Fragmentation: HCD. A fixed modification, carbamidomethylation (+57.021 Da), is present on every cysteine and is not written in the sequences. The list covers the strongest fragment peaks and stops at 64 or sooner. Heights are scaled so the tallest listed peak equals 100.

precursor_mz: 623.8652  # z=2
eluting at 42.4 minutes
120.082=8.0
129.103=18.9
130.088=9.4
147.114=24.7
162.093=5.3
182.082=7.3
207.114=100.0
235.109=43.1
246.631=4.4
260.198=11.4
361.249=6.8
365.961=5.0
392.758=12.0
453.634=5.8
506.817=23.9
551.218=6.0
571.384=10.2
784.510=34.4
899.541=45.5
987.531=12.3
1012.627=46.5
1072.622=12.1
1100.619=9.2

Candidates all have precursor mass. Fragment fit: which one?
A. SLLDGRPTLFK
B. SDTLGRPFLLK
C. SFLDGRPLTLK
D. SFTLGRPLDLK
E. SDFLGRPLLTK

Pick C, SFLDGRPLTLK.

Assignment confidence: confident
Matched peaks: 147.11 [y1], 260.20 [y2], 361.25 [y3], 571.38 [y5], 784.51 [y7], 392.76 [y7^2+], 899.54 [y8], 1012.63 [y9], 506.82 [y9^2+], 235.11 [b2], 987.53 [b9], 1100.62 [b10], 129.10 [y1-H2O], 130.09 [y1-NH3], 207.11 [a2], 1072.62 [a10], 120.08 [F immonium]